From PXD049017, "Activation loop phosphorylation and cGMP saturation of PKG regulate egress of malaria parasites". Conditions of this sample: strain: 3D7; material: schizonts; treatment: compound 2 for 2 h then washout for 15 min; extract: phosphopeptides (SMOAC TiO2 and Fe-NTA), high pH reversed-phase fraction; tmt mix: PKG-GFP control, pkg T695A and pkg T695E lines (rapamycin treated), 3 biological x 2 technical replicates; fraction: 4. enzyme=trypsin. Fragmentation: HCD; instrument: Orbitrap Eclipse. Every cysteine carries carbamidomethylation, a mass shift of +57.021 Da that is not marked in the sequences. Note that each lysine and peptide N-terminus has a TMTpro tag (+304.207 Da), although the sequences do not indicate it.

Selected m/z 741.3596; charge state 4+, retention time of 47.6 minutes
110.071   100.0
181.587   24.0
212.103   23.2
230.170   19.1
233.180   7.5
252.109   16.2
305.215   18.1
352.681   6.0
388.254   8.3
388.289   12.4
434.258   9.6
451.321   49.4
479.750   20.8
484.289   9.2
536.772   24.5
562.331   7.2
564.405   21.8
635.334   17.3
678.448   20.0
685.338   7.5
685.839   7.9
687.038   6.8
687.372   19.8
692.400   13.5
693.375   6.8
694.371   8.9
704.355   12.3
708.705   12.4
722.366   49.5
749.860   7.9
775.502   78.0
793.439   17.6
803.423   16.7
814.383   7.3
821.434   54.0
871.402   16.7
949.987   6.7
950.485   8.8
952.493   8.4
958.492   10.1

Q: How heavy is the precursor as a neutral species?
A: That works out to 2961.409 Da: (m/z − 1.00728) × 4.

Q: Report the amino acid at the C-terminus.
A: Lysine, written K.

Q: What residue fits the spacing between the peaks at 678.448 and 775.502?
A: Between the peaks lies a gap of 97.054, matching proline (P), for which the residue mass is 97.053.

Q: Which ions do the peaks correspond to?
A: [(451.321, "y1"), (564.405, "y2"), (678.448, "y3"), (775.502, "y4"), (388.254, "y4++"), (562.331, "y7++"), (434.258, "b1"), (635.334, "b3"), (722.366, "b4"), (821.434, "b5"), (958.492, "b6"), (479.750, "b6++"), (536.772, "b7++"), (704.355, "b4-H2O"), (803.423, "b5-H2O"), (685.338, "b10-H3PO4++"), (749.860, "b11-H3PO4++"), (814.383, "b12-H3PO4++"), (871.402, "b13-H3PO4++"), (694.371, "a4"), (793.439, "a5"), (212.103, "int(NP)"), (252.109, "int(HN)"), (110.071, "immonium H"), (305.215, "tag ion"), (685.839, "b10-H3PO4++ iso1")]

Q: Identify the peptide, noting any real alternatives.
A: ESNSVHNIS(+79.97)DEENPNHPNLK
Estimated probability: 99%

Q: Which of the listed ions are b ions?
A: b1, b3, b4, b5, b6 and b7.

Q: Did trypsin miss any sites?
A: No site was missed.